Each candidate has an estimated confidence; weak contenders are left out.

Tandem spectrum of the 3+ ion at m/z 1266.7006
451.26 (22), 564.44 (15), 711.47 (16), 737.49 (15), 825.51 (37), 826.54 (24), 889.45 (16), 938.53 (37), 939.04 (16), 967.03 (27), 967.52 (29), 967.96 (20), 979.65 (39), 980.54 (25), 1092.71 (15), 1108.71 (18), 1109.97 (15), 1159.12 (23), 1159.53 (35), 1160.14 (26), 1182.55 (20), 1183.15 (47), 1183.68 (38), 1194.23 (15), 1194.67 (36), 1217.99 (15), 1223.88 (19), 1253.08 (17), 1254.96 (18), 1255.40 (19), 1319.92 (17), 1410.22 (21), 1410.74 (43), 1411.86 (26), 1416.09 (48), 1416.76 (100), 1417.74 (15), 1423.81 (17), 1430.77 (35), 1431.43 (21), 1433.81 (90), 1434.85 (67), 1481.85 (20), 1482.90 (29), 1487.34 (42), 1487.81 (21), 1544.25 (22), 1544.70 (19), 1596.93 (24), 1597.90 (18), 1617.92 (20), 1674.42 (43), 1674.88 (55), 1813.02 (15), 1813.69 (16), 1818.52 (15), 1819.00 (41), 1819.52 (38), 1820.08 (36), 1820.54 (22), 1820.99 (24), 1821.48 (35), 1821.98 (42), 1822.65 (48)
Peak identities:
y1: 451.26
y2: 564.44
y3: 711.47
b1: 737.49
y4: 825.51
y4 isotope: 826.54
b11++: 889.45
y5: 938.53
b12++: 939.04
b3: 979.65
b3 isotope: 980.54
b15-H2O++: 1092.71
y7: 1108.71
b16++: 1159.53
y20++: 1183.15
b17++: 1194.67
y24++: 1410.22
y10: 1410.74
y10 isotope: 1411.86
b7-NH3: 1416.76
b7-NH3 isotope: 1417.74
b22++: 1430.77
b7: 1433.81
b7 isotope: 1434.85
y11: 1481.85
b23++: 1487.34
b24++: 1544.25
y12: 1596.93
y12 isotope: 1597.90
b25++: 1617.92
b26++: 1674.88
Best hit: (tmtpro)-K(tmtpro)IEPELDGSAQ(deam)VTSHDASTNGLINFIK(tmtpro)
Reliability: 0.40
Lower-ranked matches: (tmtpro)-K(tmtpro)IEPELDGSAQVTSHDASTN(deam)GLINFIK(tmtpro) (0.05)
The fragments leave the site open.

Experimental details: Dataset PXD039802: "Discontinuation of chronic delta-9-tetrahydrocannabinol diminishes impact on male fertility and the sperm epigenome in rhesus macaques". The analysed material came from Macaca mulatta. Recorded for this sample: run type: fraction series; material: seminal fluid; mixed conditions: pre-THC, moderate THC, heavy THC and post-discontinuation samples plus pooled reference. The peptides result from digestion with trypsin. For these measurements the instrument was Orbitrap Fusion. Fragments were measured at unit resolution, so match them within 0.5 m/z.